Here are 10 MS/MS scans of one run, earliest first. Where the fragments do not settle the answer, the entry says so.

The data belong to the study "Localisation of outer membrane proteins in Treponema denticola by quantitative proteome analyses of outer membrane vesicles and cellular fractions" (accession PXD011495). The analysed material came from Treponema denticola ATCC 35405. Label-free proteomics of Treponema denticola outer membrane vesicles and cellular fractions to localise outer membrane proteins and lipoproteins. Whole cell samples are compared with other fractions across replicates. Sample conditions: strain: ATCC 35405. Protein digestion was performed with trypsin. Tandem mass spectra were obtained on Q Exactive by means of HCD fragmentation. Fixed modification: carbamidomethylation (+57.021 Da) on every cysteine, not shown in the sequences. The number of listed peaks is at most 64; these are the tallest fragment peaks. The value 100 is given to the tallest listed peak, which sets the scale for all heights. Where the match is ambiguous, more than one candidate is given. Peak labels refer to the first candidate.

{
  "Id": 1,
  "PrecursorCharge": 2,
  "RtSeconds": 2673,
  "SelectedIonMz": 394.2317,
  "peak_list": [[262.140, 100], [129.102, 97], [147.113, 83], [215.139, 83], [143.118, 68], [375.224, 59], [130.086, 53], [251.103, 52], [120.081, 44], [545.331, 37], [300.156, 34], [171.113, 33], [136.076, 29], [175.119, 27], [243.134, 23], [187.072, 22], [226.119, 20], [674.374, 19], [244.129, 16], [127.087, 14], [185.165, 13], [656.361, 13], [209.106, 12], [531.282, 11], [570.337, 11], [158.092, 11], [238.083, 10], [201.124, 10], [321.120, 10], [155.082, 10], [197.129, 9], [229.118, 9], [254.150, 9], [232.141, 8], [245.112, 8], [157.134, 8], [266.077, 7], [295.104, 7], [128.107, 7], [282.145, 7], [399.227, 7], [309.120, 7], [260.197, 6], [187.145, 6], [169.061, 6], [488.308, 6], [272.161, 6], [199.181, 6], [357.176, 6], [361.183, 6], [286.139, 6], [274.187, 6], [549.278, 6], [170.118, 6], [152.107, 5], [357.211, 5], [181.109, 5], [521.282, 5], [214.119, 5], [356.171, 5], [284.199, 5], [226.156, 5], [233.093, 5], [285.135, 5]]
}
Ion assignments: y1 at 147.113, y2 at 262.140, y3 at 375.224, y4 at 488.308, y5 at 545.331, y6 at 674.374, b2 at 243.134, b3 at 300.156, y1-H2O at 129.102, y1-NH3 at 130.086, y2-H2O at 244.129, y2-NH3 at 245.112, y3-H2O at 357.211, y6-H2O at 656.361, b3-H2O at 282.145, a2 at 215.139, a3 at 272.161, int GI-CO at 143.118, int EG-H2O at 169.061, int GI at 171.113, int EG at 187.072, int LD-CO at 201.124, int LD at 229.118, int GIL at 284.199, int GILD at 399.227
Sequence: LEGILDK
Posterior probability: 0.90
Competing matches: none in contention
Calculated mass: 786.4487 Da
Precursor mass error: +0.2 ppm

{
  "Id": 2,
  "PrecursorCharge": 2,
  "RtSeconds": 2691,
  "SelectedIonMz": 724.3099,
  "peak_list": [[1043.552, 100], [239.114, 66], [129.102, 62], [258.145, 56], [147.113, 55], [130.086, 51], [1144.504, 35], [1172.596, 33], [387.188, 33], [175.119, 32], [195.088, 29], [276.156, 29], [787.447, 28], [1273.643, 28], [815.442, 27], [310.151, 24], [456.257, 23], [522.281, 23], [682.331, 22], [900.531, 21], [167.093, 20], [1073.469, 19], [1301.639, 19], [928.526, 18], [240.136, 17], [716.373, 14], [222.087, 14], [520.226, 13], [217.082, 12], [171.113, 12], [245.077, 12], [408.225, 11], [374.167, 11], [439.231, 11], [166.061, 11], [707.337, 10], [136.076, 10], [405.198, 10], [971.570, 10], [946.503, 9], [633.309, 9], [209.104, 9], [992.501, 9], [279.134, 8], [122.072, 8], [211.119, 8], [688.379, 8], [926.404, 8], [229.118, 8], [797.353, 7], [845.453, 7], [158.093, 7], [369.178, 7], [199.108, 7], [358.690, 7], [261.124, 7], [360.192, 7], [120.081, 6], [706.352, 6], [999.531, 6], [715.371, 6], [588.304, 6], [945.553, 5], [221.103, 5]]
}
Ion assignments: y1 at 175.119, b2 at 239.114, b3 at 310.151, y1-NH3 at 158.093, y6-CH4SO at 682.331, y7-CH4SO at 797.353, y8-CH4SO at 926.404, y9-CH4SO at 1073.469, y10-CH4SO at 1144.504, b2-H2O at 221.103, a2 at 211.119, imm F at 120.081, imm Y at 136.076
Sequence: THAFEDM[Oxidation]GYGFR selected as M+1
Posterior probability: 0.40
Competing matches: none in contention

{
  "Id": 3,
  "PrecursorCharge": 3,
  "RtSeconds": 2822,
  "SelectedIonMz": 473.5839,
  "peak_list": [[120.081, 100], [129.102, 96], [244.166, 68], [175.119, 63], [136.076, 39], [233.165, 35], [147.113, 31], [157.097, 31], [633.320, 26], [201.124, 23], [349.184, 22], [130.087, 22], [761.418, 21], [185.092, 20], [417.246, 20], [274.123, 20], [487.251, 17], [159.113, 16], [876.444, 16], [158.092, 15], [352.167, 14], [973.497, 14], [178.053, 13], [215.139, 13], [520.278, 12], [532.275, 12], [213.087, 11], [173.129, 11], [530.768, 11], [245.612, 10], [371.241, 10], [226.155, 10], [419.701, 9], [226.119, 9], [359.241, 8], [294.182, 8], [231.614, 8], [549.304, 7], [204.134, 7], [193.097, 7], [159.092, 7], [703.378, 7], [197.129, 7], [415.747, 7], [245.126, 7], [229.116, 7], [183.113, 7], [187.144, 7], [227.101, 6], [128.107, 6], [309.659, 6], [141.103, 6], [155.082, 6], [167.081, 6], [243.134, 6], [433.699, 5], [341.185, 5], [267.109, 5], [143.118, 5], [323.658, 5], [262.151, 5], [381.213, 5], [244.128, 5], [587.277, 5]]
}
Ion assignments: y1 at 175.119, y3 at 417.246, y4 at 532.275, y5 at 633.320, y6 at 761.418, y6++ at 381.213, y7 at 876.444, y8 at 973.497, y8++ at 487.251, y9++ at 530.768, y1-NH3 at 158.092, a2 at 233.165, int PDK at 341.185, imm F at 120.081
Sequence: LFPSPDKTDIER selected as M+1
Posterior probability: 0.99
Competing matches: none in contention
Calculated mass: 1416.7249 Da

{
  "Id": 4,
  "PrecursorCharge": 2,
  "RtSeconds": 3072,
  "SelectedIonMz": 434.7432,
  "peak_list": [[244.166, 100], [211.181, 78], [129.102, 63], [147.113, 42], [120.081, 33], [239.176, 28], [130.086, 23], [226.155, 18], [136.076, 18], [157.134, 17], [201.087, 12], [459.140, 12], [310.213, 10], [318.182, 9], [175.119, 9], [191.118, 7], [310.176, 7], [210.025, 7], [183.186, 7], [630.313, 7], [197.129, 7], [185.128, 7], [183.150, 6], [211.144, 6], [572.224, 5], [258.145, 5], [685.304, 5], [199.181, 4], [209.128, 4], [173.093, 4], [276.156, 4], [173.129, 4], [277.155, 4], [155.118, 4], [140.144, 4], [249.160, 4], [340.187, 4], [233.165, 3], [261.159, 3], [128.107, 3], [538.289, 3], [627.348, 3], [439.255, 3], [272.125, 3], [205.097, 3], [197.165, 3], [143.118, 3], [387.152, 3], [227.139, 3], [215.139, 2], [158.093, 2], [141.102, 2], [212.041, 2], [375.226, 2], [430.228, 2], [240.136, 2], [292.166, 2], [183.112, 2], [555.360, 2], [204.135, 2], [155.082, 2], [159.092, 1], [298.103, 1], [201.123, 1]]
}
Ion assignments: y1 at 147.113, y2 at 244.166, y4 at 430.228, y6 at 630.313, b2 at 239.176, b3 at 310.213, b4 at 439.255, y1-H2O at 129.102, y1-NH3 at 130.086, y2-H2O at 226.155, y2-NH3 at 227.139, a2 at 211.181, int LA-CO at 157.134, int AE-CO at 173.093, int LA at 185.128, int AE at 201.087, int AEA at 272.125, int AEAD at 387.152
Sequence: [Delta:H(2)C(2)]-VLAEADPK
Posterior probability: 0.90
Competing matches: none in contention
Calculated mass: 867.4702 Da
Precursor mass error: +1.9 ppm

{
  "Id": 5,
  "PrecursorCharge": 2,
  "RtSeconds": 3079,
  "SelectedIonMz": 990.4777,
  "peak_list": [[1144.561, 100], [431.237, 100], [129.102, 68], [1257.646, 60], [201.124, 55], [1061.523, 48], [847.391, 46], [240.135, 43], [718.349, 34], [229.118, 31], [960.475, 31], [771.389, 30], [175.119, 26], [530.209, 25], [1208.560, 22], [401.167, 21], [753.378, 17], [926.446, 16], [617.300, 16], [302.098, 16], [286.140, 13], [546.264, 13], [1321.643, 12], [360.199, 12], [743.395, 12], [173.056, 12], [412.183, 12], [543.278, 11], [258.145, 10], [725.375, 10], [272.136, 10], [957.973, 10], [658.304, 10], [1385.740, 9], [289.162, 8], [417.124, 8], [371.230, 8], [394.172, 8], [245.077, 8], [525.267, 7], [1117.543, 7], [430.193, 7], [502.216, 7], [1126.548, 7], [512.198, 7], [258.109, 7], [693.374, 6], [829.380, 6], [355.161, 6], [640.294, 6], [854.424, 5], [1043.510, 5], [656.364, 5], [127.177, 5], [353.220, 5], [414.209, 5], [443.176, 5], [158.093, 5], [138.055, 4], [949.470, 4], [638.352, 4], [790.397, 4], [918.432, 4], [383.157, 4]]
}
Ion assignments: y1 at 175.119, y2 at 289.162, y3 at 360.199, y4 at 431.237, y5 at 546.264, y6 at 617.300, y7 at 718.349, y8 at 847.391, y9 at 960.475, y10 at 1061.523, y11 at 1208.560, y12 at 1321.643, y13++ at 725.375, b2 at 229.118, b3 at 286.140, b4 at 401.167, b5 at 530.209, b6 at 658.304, b7 at 771.389, b8 at 918.432, y1-NH3 at 158.093, y2-NH3 at 272.136, y4-NH3 at 414.209, y8-H2O at 829.380, y10-H2O at 1043.510, y11-CH4SO at 1144.561, y12-CH4SO at 1257.646, y13-CH4SO at 1385.740, y13-CH4SO++ at 693.374, b4-H2O at 383.157, b5-H2O at 512.198, b6-H2O at 640.294, b7-H2O at 753.378, b8-CH4SO at 854.424, a2 at 201.124, a3 at 258.145, a5 at 502.216, a7 at 743.395, parent-CH4SO++ at 957.973, int GD at 173.056, int DE at 245.077, int ADA at 258.109, int GDE at 302.098, int EKI-H2O at 353.220, int EKI at 371.230, int GDEK at 430.193
Sequence: DIGDEKIM[Oxidation]TIETADAANR selected as M+1
Posterior probability: 0.99
Competing matches: none in contention
Calculated mass: 1977.9313 Da

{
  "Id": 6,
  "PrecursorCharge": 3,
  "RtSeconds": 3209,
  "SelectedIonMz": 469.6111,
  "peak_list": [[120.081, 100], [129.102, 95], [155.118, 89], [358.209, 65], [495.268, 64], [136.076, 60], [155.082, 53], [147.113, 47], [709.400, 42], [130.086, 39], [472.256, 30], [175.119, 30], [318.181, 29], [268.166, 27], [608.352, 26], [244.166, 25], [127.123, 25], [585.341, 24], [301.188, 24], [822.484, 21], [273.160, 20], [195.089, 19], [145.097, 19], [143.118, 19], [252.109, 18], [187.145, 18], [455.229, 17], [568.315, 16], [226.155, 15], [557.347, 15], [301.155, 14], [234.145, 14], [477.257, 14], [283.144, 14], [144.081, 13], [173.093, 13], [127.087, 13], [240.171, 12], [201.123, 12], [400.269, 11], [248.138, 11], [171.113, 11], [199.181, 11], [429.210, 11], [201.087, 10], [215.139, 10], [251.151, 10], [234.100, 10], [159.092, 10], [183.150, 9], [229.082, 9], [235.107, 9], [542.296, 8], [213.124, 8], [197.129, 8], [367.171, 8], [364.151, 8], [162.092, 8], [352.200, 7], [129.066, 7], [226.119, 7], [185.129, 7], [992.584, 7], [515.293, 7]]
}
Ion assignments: y1 at 147.113, y2 at 244.166, y3 at 301.188, y4 at 358.209, y5 at 495.268, y5++ at 248.138, y6 at 608.352, y7 at 709.400, y8 at 822.484, y10 at 992.584, b1 at 155.118, b2 at 318.181, b4 at 472.256, b5 at 585.341, y1-H2O at 129.102, y1-NH3 at 130.086, y2-H2O at 226.155, b2-NH3 at 301.155, b4-NH3 at 455.229, b5-NH3 at 568.315, a1 at 127.123, a5 at 557.347, int PG-CO at 127.087, int GI-CO at 143.118, int PG at 155.082, int GI at 171.113, int LT-CO at 187.145, int HG at 195.089, int LT-H2O at 197.129, int LT at 215.139, int IH at 251.151, int HGG at 252.109, int PGI at 268.166, int TIH at 352.200, imm Y at 136.076
Sequence: [Delta:H(2)C(2)]-KYPGILTIHGGPK
Posterior probability: 0.90
Competing matches: none in contention
Calculated mass: 1405.8082 Da
Precursor mass error: +2.3 ppm

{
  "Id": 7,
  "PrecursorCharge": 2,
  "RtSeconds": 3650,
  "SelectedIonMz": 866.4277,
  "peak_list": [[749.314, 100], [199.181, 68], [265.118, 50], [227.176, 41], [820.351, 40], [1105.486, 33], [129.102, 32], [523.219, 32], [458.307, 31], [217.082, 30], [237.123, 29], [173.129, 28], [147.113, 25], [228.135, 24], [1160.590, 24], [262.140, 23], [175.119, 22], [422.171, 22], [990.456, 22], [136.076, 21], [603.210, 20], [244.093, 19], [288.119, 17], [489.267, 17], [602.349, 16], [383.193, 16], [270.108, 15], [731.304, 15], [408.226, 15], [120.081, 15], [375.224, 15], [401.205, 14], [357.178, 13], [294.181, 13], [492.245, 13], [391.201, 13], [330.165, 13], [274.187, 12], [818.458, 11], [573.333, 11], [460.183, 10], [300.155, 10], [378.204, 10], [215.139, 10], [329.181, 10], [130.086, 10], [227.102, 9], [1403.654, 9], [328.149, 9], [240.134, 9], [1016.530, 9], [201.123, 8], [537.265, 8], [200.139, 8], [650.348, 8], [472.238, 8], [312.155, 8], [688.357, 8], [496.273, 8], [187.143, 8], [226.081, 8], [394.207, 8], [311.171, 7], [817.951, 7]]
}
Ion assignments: y1 at 147.113, y2 at 262.140, y3 at 422.171, y4 at 523.219, y6 at 749.314, y7 at 820.351, y9 at 990.456, y10 at 1105.486, b2 at 227.176, y1-H2O at 129.102, y1-NH3 at 130.086, y6-H2O at 731.304, b5-H2O at 496.273, a2 at 199.181, int ADT-H2O at 270.108, int ADT at 288.119, int IAD at 300.155, int DTL-H2O at 312.155, int PET at 328.149, int DTL at 330.165, int N[Deamidated]GIA at 357.178, int IADT at 401.205, int PETCD at 603.210
Sequence: IIADTLN[Deamidated]GIAPETCDK
Posterior probability: 0.99
Competing matches: none in contention
Calculated mass: 1730.8397 Da
Precursor mass error: +0.7 ppm

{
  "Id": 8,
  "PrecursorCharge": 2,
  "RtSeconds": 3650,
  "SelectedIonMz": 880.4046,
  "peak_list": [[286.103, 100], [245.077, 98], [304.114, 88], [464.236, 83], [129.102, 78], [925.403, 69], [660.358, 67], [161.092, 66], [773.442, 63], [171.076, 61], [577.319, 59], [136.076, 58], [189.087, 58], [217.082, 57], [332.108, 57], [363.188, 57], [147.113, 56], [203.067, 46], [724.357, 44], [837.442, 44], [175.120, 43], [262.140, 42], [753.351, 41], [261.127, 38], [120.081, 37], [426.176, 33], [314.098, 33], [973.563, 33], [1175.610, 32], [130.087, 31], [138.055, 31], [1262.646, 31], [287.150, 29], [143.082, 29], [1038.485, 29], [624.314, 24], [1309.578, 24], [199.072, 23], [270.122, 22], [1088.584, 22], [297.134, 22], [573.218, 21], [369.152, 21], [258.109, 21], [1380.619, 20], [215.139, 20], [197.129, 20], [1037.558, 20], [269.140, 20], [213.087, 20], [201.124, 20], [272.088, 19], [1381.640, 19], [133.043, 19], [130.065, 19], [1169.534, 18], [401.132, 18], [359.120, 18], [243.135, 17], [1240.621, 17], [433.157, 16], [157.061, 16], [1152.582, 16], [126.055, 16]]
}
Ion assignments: y1 at 147.113, y2 at 262.140, y3 at 363.188, y4 at 464.236, y5 at 577.319, y6 at 724.357, y7 at 837.442, y9 at 1037.558, y10 at 1152.582, b2 at 189.087, b3 at 304.114, b4 at 433.157, y1-H2O at 129.102, y1-NH3 at 130.087, y6-CH4SO at 660.358, y7-CH4SO at 773.442, y9-CH4SO at 973.563, y10-CH4SO at 1088.584, y11-CH4SO at 1175.610, y12-CH4SO at 1262.646, b2-H2O at 171.076, b3-H2O at 286.103, a2 at 161.092, int SDE-H2O at 314.098, int SDE at 332.108
Sequence: TSDESSDSIIM[Oxidation]LTTDK selected as M+1
Posterior probability: 0.99
Competing matches: none in contention
Calculated mass: 1757.7877 Da

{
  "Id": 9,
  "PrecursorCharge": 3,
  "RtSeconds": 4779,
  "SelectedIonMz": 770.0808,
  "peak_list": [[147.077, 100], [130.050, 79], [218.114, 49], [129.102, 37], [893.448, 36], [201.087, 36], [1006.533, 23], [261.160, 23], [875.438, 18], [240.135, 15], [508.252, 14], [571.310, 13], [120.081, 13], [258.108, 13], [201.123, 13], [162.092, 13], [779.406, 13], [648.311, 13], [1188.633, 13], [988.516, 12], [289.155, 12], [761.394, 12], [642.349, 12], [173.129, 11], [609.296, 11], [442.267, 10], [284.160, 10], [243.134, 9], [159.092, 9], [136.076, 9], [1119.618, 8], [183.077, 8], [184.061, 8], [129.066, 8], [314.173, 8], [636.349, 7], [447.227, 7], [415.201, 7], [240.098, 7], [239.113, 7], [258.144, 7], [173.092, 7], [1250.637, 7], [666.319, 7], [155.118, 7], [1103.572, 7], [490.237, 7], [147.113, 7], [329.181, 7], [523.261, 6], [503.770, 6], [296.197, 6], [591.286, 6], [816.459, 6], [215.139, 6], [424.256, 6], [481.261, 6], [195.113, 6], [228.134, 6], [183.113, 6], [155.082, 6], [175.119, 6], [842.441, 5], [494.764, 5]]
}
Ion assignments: y1 at 147.077, y2 at 218.114, b2 at 258.108, b4 at 508.252, b5 at 609.296, b6 at 666.319, b7 at 779.406, b8 at 893.448, b8++ at 447.227, b9 at 1006.533, b9++ at 503.770, b10 at 1119.618, y1-H2O at 129.066, y1-NH3 at 130.050, y2-NH3 at 201.087, y12-H2O++ at 642.349, b2-H2O at 240.098, b4-H2O at 490.237, b5-H2O at 591.286, b6-H2O at 648.311, b7-H2O at 761.394, b8-H2O at 875.438, b9-H2O at 988.516, b9-H2O++ at 494.764, int LS-CO at 173.129, int LS-H2O at 183.113, int LS at 201.123, int LE-CO at 215.139, int IN at 228.134, int HT at 239.113, int EK-H2O at 240.135, int LE at 243.134, int EK at 258.144, int LAE at 314.173, int AEK at 329.181, int LAEK at 442.267
Sequence: EQIHTGINLLSLAEKLEAEAQ selected as M+1
Posterior probability: 0.99
Competing matches: none in contention
Calculated mass: 2306.2118 Da

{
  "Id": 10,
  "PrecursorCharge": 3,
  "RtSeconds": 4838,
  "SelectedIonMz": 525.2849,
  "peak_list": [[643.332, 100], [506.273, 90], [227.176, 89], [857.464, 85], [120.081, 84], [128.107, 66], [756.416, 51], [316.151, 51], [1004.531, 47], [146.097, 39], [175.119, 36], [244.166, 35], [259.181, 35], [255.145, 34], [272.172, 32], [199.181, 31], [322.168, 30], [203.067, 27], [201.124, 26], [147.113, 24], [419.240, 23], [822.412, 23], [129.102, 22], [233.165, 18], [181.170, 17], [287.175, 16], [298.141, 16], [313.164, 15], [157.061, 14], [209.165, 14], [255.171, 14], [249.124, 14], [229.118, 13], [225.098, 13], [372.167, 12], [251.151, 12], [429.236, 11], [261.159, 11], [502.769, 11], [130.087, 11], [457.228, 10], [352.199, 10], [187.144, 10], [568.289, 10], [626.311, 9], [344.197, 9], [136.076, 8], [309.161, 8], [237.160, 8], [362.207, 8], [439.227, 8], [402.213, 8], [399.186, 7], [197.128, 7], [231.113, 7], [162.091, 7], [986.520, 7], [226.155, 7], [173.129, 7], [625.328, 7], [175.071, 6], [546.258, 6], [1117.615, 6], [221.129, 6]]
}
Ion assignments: y1 at 175.119, y2 at 272.172, y3 at 419.240, y4 at 506.273, y5 at 643.332, y5++ at 322.168, y6 at 756.416, y7 at 857.464, y7++ at 429.236, y8 at 1004.531, y8++ at 502.769, y9 at 1117.615, b2 at 255.171, b4 at 457.228, y2-NH3 at 255.145, y3-NH3 at 402.213, y5-NH3 at 626.311, y5-H2O++ at 313.164, y8-H2O at 986.520, b2-H2O at 237.160, a2 at 227.176, int LS-CO at 173.129, int SD-CO at 175.071, int LS at 201.124, int SD at 203.067, int FT-CO at 221.129, int HS at 225.098, int DL at 229.118, int FT-H2O at 231.113, int LF-CO at 233.165, int FT at 249.124, int LH at 251.151, int LF at 261.159, int LSD-H2O at 298.141, int LSD at 316.151, int LFT-H2O at 344.197, int TLH at 352.199, int LFT at 362.207, int HSF at 372.167, int TLHS at 439.227, imm F at 120.081
Sequence: [Acetyl]-VLSDLFTLHSFPR
Posterior probability: 0.85
Competing matches: none in contention
Calculated mass: 1572.8300 Da
Precursor mass error: +1.8 ppm